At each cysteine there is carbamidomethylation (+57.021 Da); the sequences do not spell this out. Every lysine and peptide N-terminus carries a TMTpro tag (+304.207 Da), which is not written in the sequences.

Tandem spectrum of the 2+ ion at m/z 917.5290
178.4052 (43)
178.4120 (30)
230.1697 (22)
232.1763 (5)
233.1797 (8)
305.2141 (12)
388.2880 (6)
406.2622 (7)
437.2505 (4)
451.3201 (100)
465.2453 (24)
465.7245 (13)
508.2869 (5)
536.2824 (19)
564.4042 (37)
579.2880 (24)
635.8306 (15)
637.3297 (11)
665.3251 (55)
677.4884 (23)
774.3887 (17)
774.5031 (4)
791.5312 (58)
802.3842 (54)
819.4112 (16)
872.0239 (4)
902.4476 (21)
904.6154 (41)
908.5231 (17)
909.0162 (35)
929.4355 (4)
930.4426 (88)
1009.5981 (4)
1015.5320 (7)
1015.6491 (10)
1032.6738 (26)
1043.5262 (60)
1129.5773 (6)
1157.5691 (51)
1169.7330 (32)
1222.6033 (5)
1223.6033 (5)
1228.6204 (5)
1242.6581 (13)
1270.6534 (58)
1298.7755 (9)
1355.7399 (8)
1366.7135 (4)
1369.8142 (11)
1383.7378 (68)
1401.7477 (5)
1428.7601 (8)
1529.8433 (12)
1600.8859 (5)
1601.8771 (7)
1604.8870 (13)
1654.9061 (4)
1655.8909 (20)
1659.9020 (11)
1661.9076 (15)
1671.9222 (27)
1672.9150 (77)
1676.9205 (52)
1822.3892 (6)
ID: CAEHQINLIK 99%
Modified residues: only the fixed ones
Monoisotopic mass: 1833.0428 Da
From protein: Small ribosomal subunit protein eS12 (RPS12, P25398)
Residues: 69-78
Neutral mass: 1833.043 Da
Fragment matches:
y1	451.32
y2	564.40
y3	677.49
y4	791.53
y5	904.62
y6	1032.67
y7	1169.73
y8	1298.78
y9	1369.81
b1	465.25
b2	536.28
b3	665.33
b4	802.38
b5	930.44
b5(2+)	465.72
b6	1043.53
b7	1157.57
b7(2+)	579.29
b8	1270.65
b8(2+)	635.83
b9	1383.74
y4-NH3	774.50
y6-NH3	1015.65
b9-NH3	1366.71
a1	437.25
a2	508.29
a3	637.33
a4	774.39
a5	902.45
a6	1015.53
a7	1129.58
a8	1242.66
a9	1355.74
p-H2O(2+)	908.52
p-NH3(2+)	909.02
tag ion	305.21

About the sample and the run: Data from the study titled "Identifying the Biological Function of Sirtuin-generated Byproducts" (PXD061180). Species of origin: Homo sapiens. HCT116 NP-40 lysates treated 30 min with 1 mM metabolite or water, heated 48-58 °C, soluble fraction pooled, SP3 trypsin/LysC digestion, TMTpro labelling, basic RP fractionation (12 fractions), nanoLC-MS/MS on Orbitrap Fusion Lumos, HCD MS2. Experimental condition: strain: HCT116; material: cell lysate; extract: soluble fraction after 48-58 °C heat gradient; multiplexed treatments: water control, O-acetyl-ADP-ribose, ADP-ribose, nicotinamide, NAD, AMP (1 mM each). Digestion of the proteins employed trypsin. For these measurements the instrument was Orbitrap Fusion Lumos and fragmentation was done by HCD.